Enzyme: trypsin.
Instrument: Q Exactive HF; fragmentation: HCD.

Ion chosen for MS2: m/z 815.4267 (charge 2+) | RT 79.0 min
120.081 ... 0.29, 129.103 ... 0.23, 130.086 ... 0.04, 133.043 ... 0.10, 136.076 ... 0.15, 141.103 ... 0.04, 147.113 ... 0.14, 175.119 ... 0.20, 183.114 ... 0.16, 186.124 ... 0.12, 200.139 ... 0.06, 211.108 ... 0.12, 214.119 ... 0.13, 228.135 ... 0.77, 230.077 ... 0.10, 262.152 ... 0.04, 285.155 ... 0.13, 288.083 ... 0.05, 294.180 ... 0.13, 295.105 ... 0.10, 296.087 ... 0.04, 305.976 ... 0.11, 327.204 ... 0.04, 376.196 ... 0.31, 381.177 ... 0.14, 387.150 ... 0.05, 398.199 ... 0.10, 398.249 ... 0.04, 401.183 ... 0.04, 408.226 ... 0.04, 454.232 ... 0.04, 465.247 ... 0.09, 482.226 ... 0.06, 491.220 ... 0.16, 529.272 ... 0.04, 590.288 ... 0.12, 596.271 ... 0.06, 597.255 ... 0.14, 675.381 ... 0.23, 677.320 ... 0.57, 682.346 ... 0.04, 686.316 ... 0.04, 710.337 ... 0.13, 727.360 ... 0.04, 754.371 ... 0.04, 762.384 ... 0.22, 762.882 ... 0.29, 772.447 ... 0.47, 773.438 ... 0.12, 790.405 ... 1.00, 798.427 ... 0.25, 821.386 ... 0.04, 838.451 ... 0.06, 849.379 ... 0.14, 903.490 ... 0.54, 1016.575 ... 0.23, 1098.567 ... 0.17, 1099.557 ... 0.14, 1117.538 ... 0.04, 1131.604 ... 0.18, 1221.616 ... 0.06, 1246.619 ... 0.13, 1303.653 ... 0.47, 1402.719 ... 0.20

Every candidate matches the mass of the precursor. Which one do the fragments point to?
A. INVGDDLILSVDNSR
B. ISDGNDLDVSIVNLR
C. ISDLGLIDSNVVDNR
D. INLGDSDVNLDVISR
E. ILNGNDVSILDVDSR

A - INVGDDLILSVDNSR.

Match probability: 0.99
Labelled peaks: {"175.12": "y1", "262.15": "y2", "376.20": "y3", "491.22": "y4", "590.29": "y5", "677.32": "y6", "790.41": "y7", "903.49": "y8", "1016.58": "y9", "1131.60": "y10", "1246.62": "y11", "1303.65": "y12", "1402.72": "y13", "228.14": "b2", "327.20": "b3", "727.36": "b7", "211.11": "b2-NH3", "482.23": "b5-NH3", "596.27": "b6-H2O", "597.26": "b6-NH3", "710.34": "b7-NH3", "200.14": "a2", "186.12": "int(NV-CO)", "214.12": "int(NV)", "230.08": "int(DN)", "288.08": "int(GDD)", "387.15": "int(VGDD)"}